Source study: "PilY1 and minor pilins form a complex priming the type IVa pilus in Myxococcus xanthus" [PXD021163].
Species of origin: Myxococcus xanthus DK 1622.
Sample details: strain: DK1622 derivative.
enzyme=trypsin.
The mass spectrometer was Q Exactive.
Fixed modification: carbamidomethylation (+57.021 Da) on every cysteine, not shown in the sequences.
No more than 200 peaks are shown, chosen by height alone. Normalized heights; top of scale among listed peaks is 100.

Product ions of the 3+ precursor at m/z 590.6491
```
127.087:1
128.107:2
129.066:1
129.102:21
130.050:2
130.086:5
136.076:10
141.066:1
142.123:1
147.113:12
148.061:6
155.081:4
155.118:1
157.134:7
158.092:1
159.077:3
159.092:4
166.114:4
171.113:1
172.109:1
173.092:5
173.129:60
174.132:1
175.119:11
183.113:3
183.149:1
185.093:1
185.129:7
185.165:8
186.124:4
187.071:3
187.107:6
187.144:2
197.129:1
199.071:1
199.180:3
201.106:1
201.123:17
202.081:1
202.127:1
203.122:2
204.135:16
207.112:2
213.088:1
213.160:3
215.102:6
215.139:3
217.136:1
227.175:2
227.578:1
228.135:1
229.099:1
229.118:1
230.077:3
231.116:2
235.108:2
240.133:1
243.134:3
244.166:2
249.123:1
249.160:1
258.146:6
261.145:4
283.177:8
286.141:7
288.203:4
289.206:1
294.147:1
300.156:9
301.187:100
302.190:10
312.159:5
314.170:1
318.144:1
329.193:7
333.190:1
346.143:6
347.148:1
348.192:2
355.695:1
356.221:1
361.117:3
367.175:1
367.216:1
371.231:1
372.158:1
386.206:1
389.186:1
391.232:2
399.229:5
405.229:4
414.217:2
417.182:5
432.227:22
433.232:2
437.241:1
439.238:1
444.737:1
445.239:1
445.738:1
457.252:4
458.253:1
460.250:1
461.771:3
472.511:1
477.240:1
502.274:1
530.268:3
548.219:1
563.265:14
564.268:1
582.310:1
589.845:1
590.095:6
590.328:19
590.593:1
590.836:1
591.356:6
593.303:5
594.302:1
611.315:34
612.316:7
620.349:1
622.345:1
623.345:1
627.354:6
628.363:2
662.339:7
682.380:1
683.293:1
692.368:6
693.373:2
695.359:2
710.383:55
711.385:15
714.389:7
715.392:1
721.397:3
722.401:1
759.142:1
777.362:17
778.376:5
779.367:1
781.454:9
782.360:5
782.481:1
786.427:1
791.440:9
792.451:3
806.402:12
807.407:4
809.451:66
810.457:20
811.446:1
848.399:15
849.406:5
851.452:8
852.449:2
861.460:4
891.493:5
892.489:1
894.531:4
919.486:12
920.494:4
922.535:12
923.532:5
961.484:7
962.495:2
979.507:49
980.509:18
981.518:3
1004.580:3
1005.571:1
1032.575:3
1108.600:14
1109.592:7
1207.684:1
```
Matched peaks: [(147.11, "y1"), (204.14, "y2"), (301.19, "y3"), (432.23, "y4"), (563.27, "y5"), (662.34, "y6"), (777.36, "y7"), (389.19, "y7²⁺"), (848.40, "y8"), (961.48, "y9"), (243.13, "b2"), (611.32, "b5"), (710.38, "b6"), (355.70, "b6²⁺"), (809.45, "b7"), (405.23, "b7²⁺"), (922.54, "b8"), (461.77, "b8²⁺"), (1108.60, "b10"), (129.10, "y1-H2O"), (130.09, "y1-NH3"), (186.12, "y2-H2O"), (187.11, "y2-NH3"), (283.18, "y3-H2O"), (414.22, "y4-H2O"), (240.13, "b4-NH3²⁺"), (593.30, "b5-H2O"), (692.37, "b6-H2O"), (791.44, "b7-H2O"), (215.14, "a2"), (781.45, "a7"), (127.09, "int(PG-CO)"), (155.08, "int(PG)"), (157.13, "int(LA-CO)"), (159.08, "int(AD-CO)"), (185.09, "int(PD-CO)"), (185.13, "int(LA)"), (185.17, "int(VL-CO)"), (187.07, "int(AD)"), (201.11, "int(MP-CO)"), (203.12, "int(VM-CO)"), (213.09, "int(PD)"), (213.16, "int(VL)"), (215.10, "int(DV)"), (229.10, "int(MP)"), (231.12, "int(VM)"), (286.14, "int(ADV)"), (300.16, "int(LAD)"), (314.17, "int(DVV)"), (346.14, "int(DVM)"), (417.18, "int(ADVM)"), (302.19, "y3 M+1"), (347.15, "int(DVM) M+1"), (433.23, "y4 M+1"), (564.27, "y5 M+1"), (594.30, "b5-H2O M+1"), (612.32, "b5 M+1"), (693.37, "b6-H2O M+1"), (711.39, "b6 M+1"), (810.46, "b7 M+1"), (849.41, "y8 M+1"), (923.53, "b8 M+1"), (962.50, "y9 M+1")]
Rank 1: ELRPDVVLADVMMPGK (almost certain)
Elemental formula: C77H132N20O23S2
Calculated mass: 1768.9216 Da
Error: +2.2 ppm
Matched intensity: 58%
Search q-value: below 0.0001
From protein: Response regulator (MXAN_4461, Q1D3Z1)
Location: 44-59
Stretches of unproven order: E1-L2, R3-D5